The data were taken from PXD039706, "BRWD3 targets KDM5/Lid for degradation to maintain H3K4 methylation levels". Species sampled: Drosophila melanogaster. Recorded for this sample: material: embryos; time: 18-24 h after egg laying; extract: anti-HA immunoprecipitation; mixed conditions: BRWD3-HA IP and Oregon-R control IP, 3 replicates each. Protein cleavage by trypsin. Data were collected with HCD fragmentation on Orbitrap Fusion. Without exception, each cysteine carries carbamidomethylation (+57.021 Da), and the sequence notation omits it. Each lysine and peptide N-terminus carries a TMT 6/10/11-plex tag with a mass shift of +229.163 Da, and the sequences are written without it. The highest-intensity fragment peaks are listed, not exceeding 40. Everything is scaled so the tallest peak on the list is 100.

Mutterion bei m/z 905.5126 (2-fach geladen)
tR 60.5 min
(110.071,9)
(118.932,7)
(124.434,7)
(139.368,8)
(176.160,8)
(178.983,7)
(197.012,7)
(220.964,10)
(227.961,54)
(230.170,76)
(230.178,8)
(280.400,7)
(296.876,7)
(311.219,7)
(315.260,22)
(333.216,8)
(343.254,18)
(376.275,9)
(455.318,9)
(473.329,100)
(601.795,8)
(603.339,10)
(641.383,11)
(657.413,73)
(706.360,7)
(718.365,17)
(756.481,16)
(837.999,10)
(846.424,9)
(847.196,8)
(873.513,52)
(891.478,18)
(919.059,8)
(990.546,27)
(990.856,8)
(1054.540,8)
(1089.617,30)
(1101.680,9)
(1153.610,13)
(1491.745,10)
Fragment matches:
230.170  cleaved tag
315.260  a1
343.254  b1
376.275  y1
455.318  y2-H2O
473.329  y2
641.383  b4-CH4SO
657.413  y4
756.481  y5
873.513  parent-CH4SO++
891.478  b6-CH4SO
990.546  b7-CH4SO
1054.540  b7
1089.617  b8-CH4SO
1153.610  b8
Call: IM[Oxidation]NTYSVVPSPK
Match probability: 90%
Modified residues: oxidation on M2; Chemical formula: C76[13C]8H138N16[15N]2O23S; Theoretical neutral mass: 1809.0112 Da; Precursor mass error: -0.3 ppm; Backbone bonds with an ion: 5 of 11; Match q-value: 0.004; Precursor neutral mass: 1809.011 Da; Order taken from the database: M2-V7, P9-S10